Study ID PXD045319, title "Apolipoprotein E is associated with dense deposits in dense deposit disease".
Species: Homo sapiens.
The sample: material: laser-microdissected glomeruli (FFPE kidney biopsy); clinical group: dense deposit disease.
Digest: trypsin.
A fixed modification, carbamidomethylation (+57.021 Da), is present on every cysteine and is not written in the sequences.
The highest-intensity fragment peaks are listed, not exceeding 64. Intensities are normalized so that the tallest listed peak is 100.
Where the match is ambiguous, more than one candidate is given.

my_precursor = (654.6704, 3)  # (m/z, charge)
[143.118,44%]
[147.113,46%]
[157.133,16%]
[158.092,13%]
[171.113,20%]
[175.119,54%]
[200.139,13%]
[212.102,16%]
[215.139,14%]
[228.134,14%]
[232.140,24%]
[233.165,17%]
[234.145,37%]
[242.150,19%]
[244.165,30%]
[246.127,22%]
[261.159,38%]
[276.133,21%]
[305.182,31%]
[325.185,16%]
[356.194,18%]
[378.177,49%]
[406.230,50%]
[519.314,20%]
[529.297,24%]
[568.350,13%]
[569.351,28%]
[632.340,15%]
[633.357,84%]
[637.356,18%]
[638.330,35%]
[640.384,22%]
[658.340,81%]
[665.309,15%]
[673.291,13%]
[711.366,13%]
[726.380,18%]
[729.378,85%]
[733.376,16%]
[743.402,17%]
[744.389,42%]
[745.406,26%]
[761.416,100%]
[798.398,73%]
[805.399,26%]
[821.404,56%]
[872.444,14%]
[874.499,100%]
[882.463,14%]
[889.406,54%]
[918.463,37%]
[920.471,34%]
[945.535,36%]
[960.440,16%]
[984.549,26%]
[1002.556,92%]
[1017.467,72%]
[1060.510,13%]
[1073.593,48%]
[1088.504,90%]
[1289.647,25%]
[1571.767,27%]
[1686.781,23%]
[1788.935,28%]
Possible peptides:
  KDATLEACAGALQNLTASK | 99%
Calculated monoisotopic mass: 1960.9888 Da; Error: +0.3 ppm; Protein: Plakophilin-1 (PKP1, Q13835); Location: 561-579; Species: Homo sapiens; Order not fixed by the main ion series: K1-L5
Explained peaks: y1 (147.11), int NL-CO (200.14), int TL (215.14), int NL (228.13), y2 (234.15), int LQ (242.15), y3 (305.18), int LQN (356.19), y4 (406.23), y5 (519.31), b5 (529.30), y6 (633.36), b6 (658.34), b7-H2O (711.37), b7 (729.38), y7-H2O (743.40), y7-NH3 (744.39), y7 (761.42), y8 (874.50), b8 (889.41), y9 (945.54), b9 (960.44), y10-H2O (984.55), y10 (1002.56), b10 (1017.47), a11 (1060.51), y11 (1073.59), b11 (1088.50)